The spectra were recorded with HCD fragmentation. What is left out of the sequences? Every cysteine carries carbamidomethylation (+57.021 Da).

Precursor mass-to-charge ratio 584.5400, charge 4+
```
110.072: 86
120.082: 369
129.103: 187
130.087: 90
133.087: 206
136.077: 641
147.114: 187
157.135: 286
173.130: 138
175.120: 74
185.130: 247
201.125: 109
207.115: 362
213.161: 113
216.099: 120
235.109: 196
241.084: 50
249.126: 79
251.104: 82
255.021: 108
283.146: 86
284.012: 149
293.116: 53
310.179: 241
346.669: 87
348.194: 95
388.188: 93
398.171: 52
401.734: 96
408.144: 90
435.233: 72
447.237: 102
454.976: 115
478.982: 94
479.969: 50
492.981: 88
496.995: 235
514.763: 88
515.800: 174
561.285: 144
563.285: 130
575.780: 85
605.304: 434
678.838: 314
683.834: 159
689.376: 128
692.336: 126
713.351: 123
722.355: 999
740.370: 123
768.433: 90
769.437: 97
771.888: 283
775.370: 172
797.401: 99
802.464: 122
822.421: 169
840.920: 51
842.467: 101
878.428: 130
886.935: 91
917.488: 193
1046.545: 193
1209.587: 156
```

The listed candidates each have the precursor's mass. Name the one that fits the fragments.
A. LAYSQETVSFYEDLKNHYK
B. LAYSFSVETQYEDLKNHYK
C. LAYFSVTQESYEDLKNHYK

Choose A, LAYSQETVSFYEDLKNHYK. b and y ions matched in the spectrum: 20 for A, 13 for B and 13 for C.

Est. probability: 0.99
Labelled peaks: immonium H (110.072), immonium F (120.082), y1-H2O (129.103), y1-NH3 (130.087), immonium Y (136.077), y1 (147.114), a2 (157.135), internal TV-CO (173.130), b2 (185.130), internal TV (201.125), internal AY-CO (207.115), internal SQ (216.099), internal AY (235.109), internal YS (251.104), internal YE (293.116), y2 (310.179), b3 (348.194), internal SFY (398.171), y6 2+ (401.734), internal YED (408.144), b4 (435.233), y3 (447.237), y8-H2O 2+ (514.763), y4 (561.285), b5 (563.285), y9 2+ (605.304), y10 2+ (678.838), y5 (689.376), b6 (692.336), y11-H2O 2+ (713.351), y11 2+ (722.355), y12 2+ (771.888), b7-H2O (775.370), y6 (802.464), y13 2+ (822.421), y14-NH3 2+ (878.428), y14 2+ (886.935), y7 (917.488), y8 (1046.545), y9 (1209.587)